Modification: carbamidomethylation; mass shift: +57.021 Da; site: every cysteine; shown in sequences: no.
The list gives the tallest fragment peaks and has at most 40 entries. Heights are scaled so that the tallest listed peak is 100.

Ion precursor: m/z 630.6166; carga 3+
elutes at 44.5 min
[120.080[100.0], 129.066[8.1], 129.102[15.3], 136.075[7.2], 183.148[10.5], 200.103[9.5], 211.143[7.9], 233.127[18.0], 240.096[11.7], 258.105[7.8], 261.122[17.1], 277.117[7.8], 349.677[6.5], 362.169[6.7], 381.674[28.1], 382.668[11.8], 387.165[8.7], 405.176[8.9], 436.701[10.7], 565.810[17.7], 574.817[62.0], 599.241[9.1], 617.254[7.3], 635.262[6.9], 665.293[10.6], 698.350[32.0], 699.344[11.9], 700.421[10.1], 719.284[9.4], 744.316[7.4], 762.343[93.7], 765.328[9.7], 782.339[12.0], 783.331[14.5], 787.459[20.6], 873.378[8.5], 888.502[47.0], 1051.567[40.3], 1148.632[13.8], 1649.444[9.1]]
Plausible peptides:
1. EQFETFFAQPGEM[Oxidation]ANK 0.90
Modifications: oxidation on M13
Precursor mass error: -1.2 ppm
Explained intensity: 47%
Bonds covered: 6 of 15
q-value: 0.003
From protein: E1 ubiquitin-activating enzyme (uba-1, Q27481)
Peak identities: 120.08 [immonium F], 129.10 [y1-H2O], 200.10 [int(AQ)], 240.10 [b2-H2O], 258.11 [b2], 277.12 [int(FE)], 349.68 [y7-CH4SO++], 381.67 [y7++], 387.17 [b3-H2O], 405.18 [b3], 436.70 [y8-H2O++], 617.25 [b5-H2O], 635.26 [b5], 665.29 [y6], 762.34 [y7], 782.34 [b6], 873.38 [y8-NH3]

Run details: The sample was prepared from Caenorhabditis elegans. Experimental condition: material: embryos; treatment: heat stress (26 °C); extract: GFP-Trap immunoprecipitation. enzyme=trypsin. How were the spectra acquired? On Orbitrap Exploris 480, using HCD.